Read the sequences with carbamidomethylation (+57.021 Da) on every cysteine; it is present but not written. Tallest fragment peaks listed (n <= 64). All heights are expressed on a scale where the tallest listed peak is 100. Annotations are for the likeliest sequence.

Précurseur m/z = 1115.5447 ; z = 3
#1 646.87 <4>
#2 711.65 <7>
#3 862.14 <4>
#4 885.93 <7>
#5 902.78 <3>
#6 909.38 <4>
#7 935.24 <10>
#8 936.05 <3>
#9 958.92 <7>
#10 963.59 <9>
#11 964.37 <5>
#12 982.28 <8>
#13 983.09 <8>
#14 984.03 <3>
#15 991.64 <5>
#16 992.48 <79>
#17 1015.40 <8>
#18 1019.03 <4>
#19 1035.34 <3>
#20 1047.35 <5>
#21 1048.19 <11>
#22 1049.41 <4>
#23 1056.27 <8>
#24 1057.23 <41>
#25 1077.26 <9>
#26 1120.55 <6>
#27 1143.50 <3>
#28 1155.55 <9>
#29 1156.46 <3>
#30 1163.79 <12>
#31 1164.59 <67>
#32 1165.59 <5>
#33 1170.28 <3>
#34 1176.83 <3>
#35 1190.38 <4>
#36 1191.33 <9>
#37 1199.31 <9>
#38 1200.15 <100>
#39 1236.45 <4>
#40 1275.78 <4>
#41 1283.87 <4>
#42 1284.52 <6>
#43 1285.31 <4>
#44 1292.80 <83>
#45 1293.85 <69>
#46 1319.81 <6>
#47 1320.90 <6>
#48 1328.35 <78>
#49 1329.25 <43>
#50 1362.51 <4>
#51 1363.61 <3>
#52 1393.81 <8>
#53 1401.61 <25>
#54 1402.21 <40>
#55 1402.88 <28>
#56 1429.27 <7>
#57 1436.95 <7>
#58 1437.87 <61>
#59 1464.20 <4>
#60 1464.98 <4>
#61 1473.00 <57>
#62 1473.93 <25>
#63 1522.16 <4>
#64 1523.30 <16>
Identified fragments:
mz,ion
646.87,y10++
909.38,y7+
963.59,y15++
982.28,y25+++
992.48,y16++
1015.40,y26+++
1077.26,y28+++
1120.55,y18++
1155.55,y19-NH3++ or y19-H2O++
1292.80,y10+ or y21++
1328.35,y22++
1401.61,y23++ or b14-H2O+
1473.00,y25++
1522.16,y26++
Peptide candidates:
  DSVVAAFAWASKEGPMFEENLRSCRFNIL | 99%
Modifications: only the fixed ones
Error: +0.1 ppm
Intensity explained: 35%
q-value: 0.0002
Source protein: Elongation factor 2 (eft201, O14460)
Residues whose order the peaks leave open: S2-V3, A5-F7, A8-S11, K12-E13, P15-E19, N20-R22, S23-L29

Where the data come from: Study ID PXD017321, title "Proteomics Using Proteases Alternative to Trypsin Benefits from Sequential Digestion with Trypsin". The sample is from Schizosaccharomyces pombe OY26. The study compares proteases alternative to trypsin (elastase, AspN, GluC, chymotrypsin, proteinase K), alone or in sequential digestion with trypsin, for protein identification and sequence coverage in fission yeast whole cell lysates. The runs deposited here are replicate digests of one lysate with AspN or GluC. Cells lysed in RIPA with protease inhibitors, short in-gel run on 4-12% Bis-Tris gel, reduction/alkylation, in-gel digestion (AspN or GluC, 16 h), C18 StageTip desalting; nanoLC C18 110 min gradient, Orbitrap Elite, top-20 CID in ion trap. Sample details: strain: oy26; material: whole cell lysate; extract: in-gel digest with AspN. Proteins were subjected to digestion with Asp-N. Instrument and fragmentation method: LTQ Orbitrap Elite, CID. Fragments were measured at unit resolution, so match them within 0.5 m/z.